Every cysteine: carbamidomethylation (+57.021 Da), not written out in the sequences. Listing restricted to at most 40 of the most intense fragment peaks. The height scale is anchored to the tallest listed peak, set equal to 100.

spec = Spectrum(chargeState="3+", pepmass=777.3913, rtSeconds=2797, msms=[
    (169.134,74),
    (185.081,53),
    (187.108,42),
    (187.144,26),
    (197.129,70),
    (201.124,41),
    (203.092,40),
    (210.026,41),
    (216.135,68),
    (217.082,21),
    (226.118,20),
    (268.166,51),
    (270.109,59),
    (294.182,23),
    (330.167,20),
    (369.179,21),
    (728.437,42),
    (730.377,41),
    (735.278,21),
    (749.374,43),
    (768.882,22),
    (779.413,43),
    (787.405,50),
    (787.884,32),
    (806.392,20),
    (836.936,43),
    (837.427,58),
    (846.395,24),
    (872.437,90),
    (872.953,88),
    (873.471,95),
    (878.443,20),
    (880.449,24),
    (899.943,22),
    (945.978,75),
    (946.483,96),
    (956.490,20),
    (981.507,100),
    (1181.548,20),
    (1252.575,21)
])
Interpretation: GDPVAFAVDEQPRAGTTAESLAK
Probability: 0.90
Not ruled out: none close
Monoisotopic mass: 2329.1550 Da
Error: -1.3 ppm
Explained intensity: 37%
Bonds covered: 7 of 22
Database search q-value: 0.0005
Order not shown by the fragments: G1-P3, D9-T16, T17-K23
Peaks accounted for: 201.124: y2-NH3+; 268.166: internal PVA; 270.109: b3+; 330.167: internal ESL; 369.179: b4+; 787.405: y15++; 806.392: b16++; 836.936: y16++; 872.437: y17++; 945.978: y18++; 946.483: y18++ isotope; 981.507: y19++

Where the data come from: The digesting enzyme was trypsin. Tandem mass spectra were obtained on Q Exactive HF by means of HCD fragmentation.